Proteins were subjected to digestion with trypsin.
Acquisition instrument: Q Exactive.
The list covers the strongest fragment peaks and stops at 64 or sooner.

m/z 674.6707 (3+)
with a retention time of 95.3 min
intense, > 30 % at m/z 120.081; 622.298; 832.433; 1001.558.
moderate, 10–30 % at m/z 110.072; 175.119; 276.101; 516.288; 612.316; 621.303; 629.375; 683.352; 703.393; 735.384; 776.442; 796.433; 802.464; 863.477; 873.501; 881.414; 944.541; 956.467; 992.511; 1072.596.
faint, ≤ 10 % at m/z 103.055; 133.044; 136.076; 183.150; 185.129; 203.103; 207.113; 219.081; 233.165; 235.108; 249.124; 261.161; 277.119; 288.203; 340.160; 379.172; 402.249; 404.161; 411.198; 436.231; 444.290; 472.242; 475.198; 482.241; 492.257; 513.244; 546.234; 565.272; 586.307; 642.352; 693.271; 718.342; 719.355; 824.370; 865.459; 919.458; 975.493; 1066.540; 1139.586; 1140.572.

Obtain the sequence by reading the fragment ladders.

Precursor at m/z 674.6707 and 3+, hence neutral mass 2020.990 Da.

The y ladder begins at 19.018 (water plus a proton) and is read from the C-terminus:
y1 175.119: +156.101 = R
y3 436.231: +261.112 = a mass that would fit F + N
y4 565.272: +129.041 = E
y5 622.298: +57.026 = G
y6 735.384: +113.086 = L/I
y7 832.433: +97.049 = P
y8 919.458: +87.025 = S
y9 1066.540: +147.082 = F
From the last y ion to the whole peptide (MH+): 955.46 = an open gap

b series (read from the N-terminus; start 1.007, a proton):
b? 513.244: +512.237 = an open gap
b? 612.316: +99.072 = V
b? 683.352: +71.036 = A
b? 796.433: +113.081 = L/I
b? 956.467: +160.034 = C(+57.02)

What the steps support is (512.237 Da)VALC[+57.0215]FSPLGE(261.112 Da)R; they leave the rest open. Read L as L or I.

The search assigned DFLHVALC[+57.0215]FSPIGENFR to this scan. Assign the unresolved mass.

512.237 Da is DFLH, whose residues add up to 512.238.
261.112 Da is NF, whose residues add up to 261.111.
Peptide mass: 2020.983 Da (calculated).

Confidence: 0.99
Explained peaks: 175.119 = y1; 436.231 = y3; 565.272 = y4; 622.298 = y5; 735.384 = y6; 832.433 = y7; 919.458 = y8; 1066.540 = y9; 513.244 = b4; 612.316 = b5; 683.352 = b6; 796.433 = b7; 956.467 = b8; 718.342 = y6-NH3; 235.108 = a2; 185.129 = internal AL; 233.165 = internal FL-CO; 261.161 = internal FL; 110.072 = imm(H); 120.081 = imm(F); 133.044 = imm(C(cam))
Probably co-isolated: GAM[+15.9949]AGAAVC[+57.0215]VGVLR (2+), giving 276.101 = b3; 288.203 = y2; 404.161 = b5; 475.198 = b6; 546.234 = b7; 703.393 = y6; 802.464 = y7; 873.501 = y8; 944.541 = y9; 1001.558 = y10; 1072.596 = y11